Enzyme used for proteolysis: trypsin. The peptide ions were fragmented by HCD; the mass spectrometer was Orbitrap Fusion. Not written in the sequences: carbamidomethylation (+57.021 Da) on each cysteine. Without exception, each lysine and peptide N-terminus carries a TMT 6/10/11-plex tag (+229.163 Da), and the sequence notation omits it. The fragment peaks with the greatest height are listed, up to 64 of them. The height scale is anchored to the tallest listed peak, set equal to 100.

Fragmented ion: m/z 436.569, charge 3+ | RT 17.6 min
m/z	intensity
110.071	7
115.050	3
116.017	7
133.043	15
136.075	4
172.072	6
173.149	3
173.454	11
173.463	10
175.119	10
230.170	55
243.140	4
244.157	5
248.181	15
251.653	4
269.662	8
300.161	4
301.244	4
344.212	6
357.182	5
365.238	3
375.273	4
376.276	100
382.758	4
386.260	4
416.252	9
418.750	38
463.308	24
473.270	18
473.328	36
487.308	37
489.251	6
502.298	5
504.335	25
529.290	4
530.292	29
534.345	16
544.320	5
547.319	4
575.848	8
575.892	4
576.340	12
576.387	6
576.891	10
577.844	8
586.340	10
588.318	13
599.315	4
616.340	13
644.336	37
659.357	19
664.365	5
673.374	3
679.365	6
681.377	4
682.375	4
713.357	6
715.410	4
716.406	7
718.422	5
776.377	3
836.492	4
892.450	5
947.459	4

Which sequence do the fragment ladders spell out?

The precursor's neutral mass is 1306.685 Da, given m/z 436.569 and charge 3+.

y ladder, starting at 19.018 for water plus a proton, read from the C-terminus:
y1 376.276: +357.258 = K(+229.16)
y2 504.335: +128.059 = Q
y3 664.365: +160.030 = C(+57.02)
y 892.450: +228.085 = a gap (could be M + P, or N + N, in either order)
Last y ion to whole peptide (MH+): 415.24 = W with the terminal +229.16

The b series is read from the N-terminus and starts from a proton (1.007):
b1 416.252: +415.245 = W with the terminal +229.16
b2 473.270: +57.018 = G
b3 530.292: +57.022 = G
b4 644.336: +114.044 = N
Spacing between the final b ion and MH+ minus water: 645.35 = residues left unassigned

The sequence assigned to this spectrum is WGGNCQK, and its computed mass is 1306.686 Da.

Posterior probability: 99%
Annotation: 376.276 is y1, 504.335 is y2, 664.365 is y3, 892.450 is y6, 416.252 is b1, 473.270 is b2, 530.292 is b3, 644.336 is b4, 487.308 is y2-NH3, 244.157 is y2-NH3 2+, 502.298 is a3, 616.340 is a4, 133.043 is imm(C(cam)), 230.170 is intact tag